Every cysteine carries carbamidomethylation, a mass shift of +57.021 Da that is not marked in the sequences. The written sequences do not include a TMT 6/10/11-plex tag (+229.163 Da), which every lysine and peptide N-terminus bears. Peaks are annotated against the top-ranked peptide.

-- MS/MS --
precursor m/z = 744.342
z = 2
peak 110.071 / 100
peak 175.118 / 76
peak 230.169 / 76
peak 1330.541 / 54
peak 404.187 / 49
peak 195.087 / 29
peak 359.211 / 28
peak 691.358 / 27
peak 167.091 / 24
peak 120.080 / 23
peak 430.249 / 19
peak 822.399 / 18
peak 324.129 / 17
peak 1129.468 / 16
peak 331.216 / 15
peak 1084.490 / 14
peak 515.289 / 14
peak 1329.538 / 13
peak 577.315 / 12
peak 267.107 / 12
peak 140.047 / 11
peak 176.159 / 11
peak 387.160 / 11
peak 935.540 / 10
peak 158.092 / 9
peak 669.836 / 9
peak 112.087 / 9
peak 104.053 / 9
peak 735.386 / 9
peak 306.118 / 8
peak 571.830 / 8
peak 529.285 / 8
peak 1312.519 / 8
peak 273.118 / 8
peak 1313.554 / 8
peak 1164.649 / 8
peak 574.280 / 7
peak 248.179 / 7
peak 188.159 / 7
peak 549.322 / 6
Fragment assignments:
* 175.118 = y(1)
* 404.187 = y(3)
* 1129.468 = y(9)
* 359.211 = b(1)
* 430.249 = b(2)
* 577.315 = b(3)
* 691.358 = b(4)
* 822.399 = b(5)
* 1084.490 = b(7)
* 1313.554 = b(9)
* 158.092 = y(1)-NH3
* 273.118 = y(2)-NH3
* 387.160 = y(3)-NH3
* 331.216 = a(1)
* 549.322 = a(3)
* 104.053 = Imm-M
* 112.087 = Imm-R-NH3
* 120.080 = Imm-F
* 230.169 = tag ion
Best candidate: EAFNMFDNDR
Confidence: very high, 99%
Runners-up: none close
Modified residues: only the fixed ones | Calculated mass: 1486.6714 Da | Matched intensity: 54% | Bonds covered: 7 of 9 | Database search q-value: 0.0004 | Species: Nematostella vectensis | Observed mass: 1486.669 Da

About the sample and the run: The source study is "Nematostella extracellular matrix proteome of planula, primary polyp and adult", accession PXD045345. Sample: Nematostella vectensis. Conditions of this sample: material: decellularized mesoglea (extracellular matrix). Proteins were digested with trypsin. Data acquired on Q Exactive.